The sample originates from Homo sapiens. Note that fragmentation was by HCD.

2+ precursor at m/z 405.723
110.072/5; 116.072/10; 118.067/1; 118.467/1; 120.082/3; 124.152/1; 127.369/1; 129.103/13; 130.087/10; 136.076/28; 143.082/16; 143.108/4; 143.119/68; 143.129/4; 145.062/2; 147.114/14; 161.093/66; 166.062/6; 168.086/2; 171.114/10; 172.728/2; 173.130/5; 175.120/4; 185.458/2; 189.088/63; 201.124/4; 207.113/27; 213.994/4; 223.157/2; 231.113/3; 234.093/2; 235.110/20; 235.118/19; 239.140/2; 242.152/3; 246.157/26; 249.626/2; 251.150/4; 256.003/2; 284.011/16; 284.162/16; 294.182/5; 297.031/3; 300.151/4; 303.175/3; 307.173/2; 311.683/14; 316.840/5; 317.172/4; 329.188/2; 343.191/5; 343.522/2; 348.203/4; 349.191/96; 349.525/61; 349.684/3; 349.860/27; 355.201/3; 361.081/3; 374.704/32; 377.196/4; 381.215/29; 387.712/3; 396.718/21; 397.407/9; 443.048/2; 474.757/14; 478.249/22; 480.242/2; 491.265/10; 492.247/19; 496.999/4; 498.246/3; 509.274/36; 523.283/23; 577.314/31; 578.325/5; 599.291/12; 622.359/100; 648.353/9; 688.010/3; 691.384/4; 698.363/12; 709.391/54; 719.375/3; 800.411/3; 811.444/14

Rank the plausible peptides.
TSIQSFK
Estimated confidence: 0.99

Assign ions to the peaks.
120.082 (Imm-F), 129.103 (y1-H2O), 130.087 (y1-NH3), 147.114 (y1), 161.093 (a2), 189.088 (b2), 284.162 (b3-H2O), 294.182 (y2), 311.683 (y5²⁺), 355.201 (y6²⁺), 381.215 (y3), 396.718 (p-H2O²⁺), 491.265 (y4-H2O), 492.247 (y4-NH3), 509.274 (y4), 622.359 (y5), 691.384 (y6-H2O), 709.391 (y6)

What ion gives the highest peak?
That peak, m/z 622.359, is y5: the last 5 residues (IQSFK), charge 1+.

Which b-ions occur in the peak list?
b2.